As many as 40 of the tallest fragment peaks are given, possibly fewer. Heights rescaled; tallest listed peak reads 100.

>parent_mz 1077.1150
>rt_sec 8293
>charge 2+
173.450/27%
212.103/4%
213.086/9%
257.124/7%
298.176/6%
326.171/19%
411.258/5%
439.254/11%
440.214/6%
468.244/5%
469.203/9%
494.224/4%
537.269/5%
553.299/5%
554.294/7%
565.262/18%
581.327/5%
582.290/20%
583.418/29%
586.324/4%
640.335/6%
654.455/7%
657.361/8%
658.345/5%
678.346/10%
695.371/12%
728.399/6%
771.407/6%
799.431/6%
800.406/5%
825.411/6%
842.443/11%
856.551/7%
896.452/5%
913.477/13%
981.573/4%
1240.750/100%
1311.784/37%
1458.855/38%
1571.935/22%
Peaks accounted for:
212.10 internal-NP
213.09 internal-PD
257.12 b3
326.17 internal-PDI
439.25 internal-PDII
440.21 internal-NPDI
469.20 b5
554.29 a6
565.26 b6-NH3
582.29 b6
583.42 y5
586.32 internal-PDIIF
654.46 y6
657.36 internal-PDIIFA
678.35 b7-NH3
695.37 b7
825.41 b8-NH3
842.44 b8
856.55 y8
896.45 b9-NH3
913.48 b9
1240.75 y12
1311.78 y13
1458.86 y14
1571.94 y15
What it could be:
- AANPDIIFAPSSITTAPLIIK, probability 90%
Modified residues: none | Elemental formula: C100H165N23O29 | Calculated mass: 2152.2144 Da | Cleavages seen: 9 of 20 | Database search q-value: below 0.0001 | Order not shown by the fragments: A1-N3, P4-D5, P10-I13, P17-K21

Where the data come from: Sample details: material: cell lysate; treatment: vehicle (DMSO); time: 4 h. Digestion of the proteins employed trypsin. Data acquired on Orbitrap Fusion.